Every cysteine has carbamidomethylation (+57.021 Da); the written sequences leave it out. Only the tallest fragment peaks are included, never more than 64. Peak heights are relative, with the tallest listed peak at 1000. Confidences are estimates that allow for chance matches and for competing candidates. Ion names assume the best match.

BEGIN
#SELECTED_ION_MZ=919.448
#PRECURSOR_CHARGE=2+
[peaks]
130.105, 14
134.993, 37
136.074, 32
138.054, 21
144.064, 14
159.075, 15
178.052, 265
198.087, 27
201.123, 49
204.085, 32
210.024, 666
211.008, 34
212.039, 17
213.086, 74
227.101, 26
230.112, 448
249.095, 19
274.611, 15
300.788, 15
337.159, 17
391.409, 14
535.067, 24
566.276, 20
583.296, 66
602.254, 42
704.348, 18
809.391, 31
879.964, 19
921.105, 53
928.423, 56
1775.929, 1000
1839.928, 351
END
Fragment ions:
  230.112 y2
  337.159 b3
  583.296 b5
  809.391 b7
  213.086 y2-17
  249.095 b2-17
  566.276 b5-17
Match: QHAFVPEPFDGANVVPN (fairly confident)
Modifications: none
Formula: C84H120N22O25
Matched intensity: 19%
Cleavages seen: 4 of 16
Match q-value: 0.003
Source protein: Retroviral-like aspartic protease 1 (ASPRV1, Q53RT3)
Protein's organism: Homo sapiens
Precursor neutral mass: 1836.881 Da
Residues whose order the peaks leave open: Q1-A3, F4-V5, P6-E7, P8-V15, P16-N17

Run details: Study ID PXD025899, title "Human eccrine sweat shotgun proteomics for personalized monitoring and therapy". Taxonomy: Homo sapiens. Experimental condition: material: eccrine sweat; clinical group: healthy. Proteolysis: trypsin. Analysis was carried out on Q Exactive Plus. Charge deconvolution was applied to those fragments whose charge was readable.